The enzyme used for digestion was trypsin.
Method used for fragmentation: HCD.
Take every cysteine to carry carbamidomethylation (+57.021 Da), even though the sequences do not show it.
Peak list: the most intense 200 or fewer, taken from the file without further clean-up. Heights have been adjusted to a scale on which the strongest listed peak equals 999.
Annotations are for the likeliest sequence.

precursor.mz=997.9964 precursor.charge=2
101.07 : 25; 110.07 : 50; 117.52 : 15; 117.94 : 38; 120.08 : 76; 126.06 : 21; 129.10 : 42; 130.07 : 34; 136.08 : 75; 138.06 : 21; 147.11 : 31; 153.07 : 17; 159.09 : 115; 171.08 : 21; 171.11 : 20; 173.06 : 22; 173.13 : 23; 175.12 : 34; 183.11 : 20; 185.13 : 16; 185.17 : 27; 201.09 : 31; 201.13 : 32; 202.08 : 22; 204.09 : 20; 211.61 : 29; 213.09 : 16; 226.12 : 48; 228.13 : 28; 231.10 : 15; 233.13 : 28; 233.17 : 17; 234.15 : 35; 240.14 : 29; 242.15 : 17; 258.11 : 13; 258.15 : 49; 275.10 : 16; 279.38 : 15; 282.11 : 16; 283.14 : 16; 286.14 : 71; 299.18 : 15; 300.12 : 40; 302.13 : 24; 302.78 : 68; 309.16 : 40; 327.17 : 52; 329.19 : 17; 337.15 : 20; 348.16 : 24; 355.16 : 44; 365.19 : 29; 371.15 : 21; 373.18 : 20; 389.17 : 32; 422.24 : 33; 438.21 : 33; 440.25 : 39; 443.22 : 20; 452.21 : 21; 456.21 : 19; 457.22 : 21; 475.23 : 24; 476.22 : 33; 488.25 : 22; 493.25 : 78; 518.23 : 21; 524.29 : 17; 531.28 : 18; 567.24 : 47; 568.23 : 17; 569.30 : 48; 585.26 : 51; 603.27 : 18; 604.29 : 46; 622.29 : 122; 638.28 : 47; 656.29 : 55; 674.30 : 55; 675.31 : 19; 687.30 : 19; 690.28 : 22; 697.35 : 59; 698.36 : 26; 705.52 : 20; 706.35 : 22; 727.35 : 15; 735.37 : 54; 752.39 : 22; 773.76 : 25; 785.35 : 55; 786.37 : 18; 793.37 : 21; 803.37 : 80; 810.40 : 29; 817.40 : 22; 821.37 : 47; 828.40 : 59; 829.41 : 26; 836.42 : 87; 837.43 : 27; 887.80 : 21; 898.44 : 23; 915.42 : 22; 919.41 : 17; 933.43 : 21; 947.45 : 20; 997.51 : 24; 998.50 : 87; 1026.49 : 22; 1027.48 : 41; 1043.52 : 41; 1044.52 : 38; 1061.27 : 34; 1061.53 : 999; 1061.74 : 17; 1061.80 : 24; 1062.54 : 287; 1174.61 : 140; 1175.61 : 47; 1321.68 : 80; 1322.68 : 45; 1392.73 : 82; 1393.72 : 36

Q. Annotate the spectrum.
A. {"101.07": "imm. Q", "120.08": "imm. F", "129.10": "y1-H2O", "147.11": "y1", "171.11": "internal-GL", "173.06": "b2", "173.13": "internal-LS-CO", "183.11": "internal-LS-H2O", "201.09": "internal-EA", "201.13": "internal-LS", "213.09": "internal-TE-H2O", "226.12": "internal-PQ", "231.10": "internal-TE", "234.15": "y2", "258.15": "a3", "286.14": "b3", "302.13": "internal-TEA", "309.16": "internal-PQT-H2O", "327.17": "internal-PQT", "348.16": "y3-NH3", "355.16": "b4-H2O", "365.19": "y3", "373.18": "b4", "440.25": "internal-IPQT", "456.21": "b5-H2O", "475.23": "y4-H2O", "476.22": "y4-NH3", "493.25": "y4", "531.28": "y9^2", "569.30": "internal-PQTIE", "585.26": "b6-H2O", "603.27": "b6", "604.29": "y5-H2O", "622.29": "y5", "656.29": "b7-H2O", "674.30": "b7", "697.35": "internal-PQTIEQ", "698.36": "internal-PQTIEQ 13C", "735.37": "y6", "752.39": "y13-H2O^2", "793.37": "a8", "803.37": "b8-H2O", "821.37": "b8", "836.42": "y7", "947.45": "y8-NH3", "1043.52": "y9-H2O", "1044.52": "y9-H2O 13C", "1061.53": "y9", "1062.54": "y9 13C", "1174.61": "y10", "1175.61": "y10 13C", "1321.68": "y11", "1322.68": "y11 13C", "1392.73": "y12", "1393.72": "y12 13C"}

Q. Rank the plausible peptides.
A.
1. DGLSTEAFIPQTIEQMSK - 99%

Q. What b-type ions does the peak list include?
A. b2, b3, b4, b6, b7 and b8.

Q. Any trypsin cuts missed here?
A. Zero.

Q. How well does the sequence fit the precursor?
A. m/z (calc) = 997.9906; error = +5.8 ppm.

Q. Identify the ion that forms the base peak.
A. m/z 1061.53 = y9; the last 9 residues (PQTIEQMSK), charge 1+.